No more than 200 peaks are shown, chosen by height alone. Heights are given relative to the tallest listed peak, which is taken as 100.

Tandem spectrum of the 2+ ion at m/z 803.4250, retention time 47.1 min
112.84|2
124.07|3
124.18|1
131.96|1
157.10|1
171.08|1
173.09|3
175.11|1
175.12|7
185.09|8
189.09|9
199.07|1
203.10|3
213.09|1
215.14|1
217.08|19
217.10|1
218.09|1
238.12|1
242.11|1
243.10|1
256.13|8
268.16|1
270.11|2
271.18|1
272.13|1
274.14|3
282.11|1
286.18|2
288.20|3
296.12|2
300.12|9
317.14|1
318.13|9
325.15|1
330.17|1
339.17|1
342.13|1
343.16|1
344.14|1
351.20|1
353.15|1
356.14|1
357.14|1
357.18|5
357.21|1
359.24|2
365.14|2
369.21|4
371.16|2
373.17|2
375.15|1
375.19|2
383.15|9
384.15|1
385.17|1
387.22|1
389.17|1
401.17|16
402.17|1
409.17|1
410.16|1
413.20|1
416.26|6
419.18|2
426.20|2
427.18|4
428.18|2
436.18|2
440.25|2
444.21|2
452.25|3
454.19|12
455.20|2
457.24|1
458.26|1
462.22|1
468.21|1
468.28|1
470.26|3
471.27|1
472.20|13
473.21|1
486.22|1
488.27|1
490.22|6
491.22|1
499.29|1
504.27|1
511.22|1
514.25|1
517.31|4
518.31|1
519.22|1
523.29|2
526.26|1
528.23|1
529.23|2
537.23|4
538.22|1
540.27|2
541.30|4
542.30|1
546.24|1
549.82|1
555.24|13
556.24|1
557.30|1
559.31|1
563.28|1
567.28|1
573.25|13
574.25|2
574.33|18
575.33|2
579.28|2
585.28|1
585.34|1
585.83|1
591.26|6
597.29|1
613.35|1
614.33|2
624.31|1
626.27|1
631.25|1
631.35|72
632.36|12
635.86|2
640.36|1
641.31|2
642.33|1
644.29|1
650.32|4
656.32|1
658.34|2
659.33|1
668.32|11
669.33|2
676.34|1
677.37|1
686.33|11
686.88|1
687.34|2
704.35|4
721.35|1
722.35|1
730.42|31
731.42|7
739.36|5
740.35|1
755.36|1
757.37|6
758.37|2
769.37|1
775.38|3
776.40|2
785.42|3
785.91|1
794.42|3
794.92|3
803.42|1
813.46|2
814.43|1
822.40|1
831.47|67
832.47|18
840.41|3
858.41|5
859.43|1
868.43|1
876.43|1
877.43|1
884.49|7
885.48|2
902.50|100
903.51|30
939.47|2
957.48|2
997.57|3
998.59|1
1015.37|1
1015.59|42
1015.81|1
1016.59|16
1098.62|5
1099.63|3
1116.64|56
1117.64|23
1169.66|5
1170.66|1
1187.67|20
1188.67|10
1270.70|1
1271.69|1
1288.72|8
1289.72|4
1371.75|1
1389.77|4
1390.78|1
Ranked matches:
  SETTATLATVGGTGALR [99%]
Calculated monoisotopic mass: 1604.8370 Da | Bond coverage: 15 of 16 | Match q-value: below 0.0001 | Precursor neutral mass: 1604.835 Da
Fragment ions:
m/z 157.10: internal-VG
m/z 173.09: internal-TA
m/z 175.11: internal-TT-CO
m/z 175.12: y1
m/z 185.09: internal-TT-H2O
m/z 189.09: a2
m/z 199.07: b2-H2O
m/z 203.10: internal-TT
m/z 215.14: internal-TL
m/z 217.08: b2
m/z 218.09: b2 iso1
m/z 256.13: internal-TTA-H2O
m/z 268.16: internal-ATL-H2O
m/z 271.18: y2-NH3
m/z 274.14: internal-TTA
m/z 286.18: internal-ATL
m/z 288.20: y2
m/z 300.12: b3-H2O
m/z 318.13: b3
m/z 357.21: internal-ATLA
m/z 359.24: y3
m/z 375.19: internal-TTAT
m/z 387.22: internal-TATL
m/z 401.17: b4-H2O
m/z 402.17: b4-H2O iso1
m/z 416.26: y4
m/z 419.18: b4
m/z 462.22: a5
m/z 472.20: b5-H2O
m/z 473.21: b5-H2O iso1
m/z 490.22: b5
m/z 491.22: b5 iso1
m/z 517.31: y5
m/z 518.31: y5 iso1
m/z 549.82: y12-H2O^2
m/z 557.30: y6-NH3
m/z 573.25: b6-H2O
m/z 574.25: b6-H2O iso1
m/z 574.33: y6
m/z 575.33: y6 iso1
m/z 585.34: y13-H2O^2
m/z 591.26: b6
m/z 613.35: y7-H2O
m/z 614.33: y7-NH3
m/z 631.35: y7
m/z 632.36: y7 iso1
m/z 635.86: y14-H2O^2
m/z 686.33: b7-H2O
m/z 687.34: b7-H2O iso1
m/z 704.35: b7
m/z 730.42: y8
m/z 731.42: y8 iso1
m/z 757.37: b8-H2O
m/z 758.37: b8-H2O iso1
m/z 775.38: b8
m/z 794.42: prec-H2O^2
m/z 794.92: prec-H2O^2 iso1
m/z 813.46: y9-H2O
m/z 831.47: y9
m/z 832.47: y9 iso1
m/z 858.41: b9-H2O
m/z 876.43: b9
m/z 877.43: b9 iso1
m/z 884.49: y10-H2O
m/z 885.48: y10-NH3
m/z 902.50: y10
m/z 903.51: y10 iso1
m/z 957.48: b10-H2O
m/z 997.57: y11-H2O
m/z 1015.59: y11
m/z 1016.59: y11 iso1
m/z 1098.62: y12-H2O
m/z 1099.63: y12-H2O iso1
m/z 1116.64: y12
m/z 1117.64: y12 iso1
m/z 1169.66: y13-H2O
m/z 1170.66: y13-H2O iso1
m/z 1187.67: y13
m/z 1188.67: y13 iso1
m/z 1270.70: y14-H2O
m/z 1271.69: y14-NH3
m/z 1288.72: y14
m/z 1289.72: y14 iso1
m/z 1371.75: y15-H2O
m/z 1389.77: y15
m/z 1390.78: y15 iso1

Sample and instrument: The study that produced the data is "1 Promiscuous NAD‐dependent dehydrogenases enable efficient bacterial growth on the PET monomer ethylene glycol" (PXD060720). Organism: Paracoccus denitrificans SD1. Sample details: material: cells. Digestion: trypsin. Fragmentation by HCD; spectra measured on Orbitrap Exploris 480.